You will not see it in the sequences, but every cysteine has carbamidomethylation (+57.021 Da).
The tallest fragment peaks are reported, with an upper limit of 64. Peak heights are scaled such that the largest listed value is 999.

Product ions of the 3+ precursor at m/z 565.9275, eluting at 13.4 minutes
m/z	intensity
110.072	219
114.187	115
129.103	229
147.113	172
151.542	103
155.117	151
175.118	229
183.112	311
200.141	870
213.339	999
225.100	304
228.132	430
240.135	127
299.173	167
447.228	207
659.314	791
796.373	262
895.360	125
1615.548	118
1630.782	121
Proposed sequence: NLAAGTDEQHPDSQGR (90%)
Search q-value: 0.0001
Taxon: Mycobacterium tuberculosis
Precursor neutral mass: 1694.761 Da
Order not shown by the fragments: N1-L2, A4-Q9, P11-D12, S13-G15
Fragment matches: {"imm H": 110.072, "y1": 175.118, "a2": 200.141, "b2": 228.132, "b3": 299.173, "y4": 447.228, "y6": 659.314, "y7": 796.373}

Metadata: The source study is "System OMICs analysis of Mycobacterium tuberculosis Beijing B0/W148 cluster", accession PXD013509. In terms of species, the sample is from Mycobacterium tuberculosis. Proteogenomic and multi-omics characterisation of Mycobacterium tuberculosis strain RUS_B0, a representative of the Beijing B0/W148 cluster, compared with reference strain H37Rv. Label-free proteomics of cultured cells was combined with genome and RNA-seq data to find expression differences, correct gene start sites and identify new genes; the H37Rv proteome came from a separate dataset. The enzyme used for digestion was trypsin. These spectra were measured on Q Exactive.